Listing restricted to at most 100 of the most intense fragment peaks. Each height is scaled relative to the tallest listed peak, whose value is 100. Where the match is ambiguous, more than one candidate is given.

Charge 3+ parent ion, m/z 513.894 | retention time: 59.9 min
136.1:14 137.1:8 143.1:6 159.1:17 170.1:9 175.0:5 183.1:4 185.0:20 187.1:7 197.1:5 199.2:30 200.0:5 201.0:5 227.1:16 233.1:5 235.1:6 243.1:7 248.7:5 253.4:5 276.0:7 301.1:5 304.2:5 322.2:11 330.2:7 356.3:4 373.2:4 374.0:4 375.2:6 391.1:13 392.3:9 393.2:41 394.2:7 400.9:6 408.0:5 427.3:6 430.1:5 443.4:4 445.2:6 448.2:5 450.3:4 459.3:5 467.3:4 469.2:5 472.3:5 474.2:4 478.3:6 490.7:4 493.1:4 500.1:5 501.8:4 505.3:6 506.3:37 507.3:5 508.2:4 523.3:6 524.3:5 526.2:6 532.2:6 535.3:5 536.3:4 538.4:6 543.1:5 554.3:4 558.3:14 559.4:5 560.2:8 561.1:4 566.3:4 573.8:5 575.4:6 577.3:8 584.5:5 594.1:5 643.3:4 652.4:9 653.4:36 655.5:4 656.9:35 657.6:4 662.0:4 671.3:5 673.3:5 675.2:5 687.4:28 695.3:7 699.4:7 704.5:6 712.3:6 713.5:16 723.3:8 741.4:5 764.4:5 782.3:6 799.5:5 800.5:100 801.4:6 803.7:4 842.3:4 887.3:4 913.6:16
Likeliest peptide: WC(cam)DDYFFIAHR(+10)
P(correct): 0.99
Monoisotopic mass: 1538.6640 Da | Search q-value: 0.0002 | Protein: Oxygen-dependent coproporphyrinogen-III oxidase, mitochondrial (CPOX, P36551) | Location: 318-328 | Stretches of unproven order: W1-D4
Annotated peaks:
136.1  imm Y
159.1  imm W
185.0  y(1)
322.2  y(2)
393.2  y(3)
394.2  y(3) M+1
506.3  y(4)
507.3  y(4) M+1
577.3  b(4)
653.4  y(5)
800.5  y(6)
801.4  y(6) M+1
887.3  b(6)

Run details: The sample comes from Homo sapiens. The study maps the human mitochondrial TOM complex interactome and identifies TRABD as a new interactor. In this dataset, HEK293 cells were treated with TRABD siRNA or non-targeting siRNA, SILAC labelled, and lysates were mixed to measure the effect of TRABD knockdown on the cellular proteome, in four biological replicates with a label switch. Sample details: strain: HEK293 Flp-In T-REx; material: whole cell lysate; medium: SILAC DMEM high glucose with 10% dialyzed FBS; time: 72 h after siRNA transfection; silac mix: TRABD siRNA versus non-targeting siRNA. The digestion used trypsin. Spectra from Orbitrap Ascend, fragmentation method HCD. MS2 resolution: low (0.5 m/z tolerance).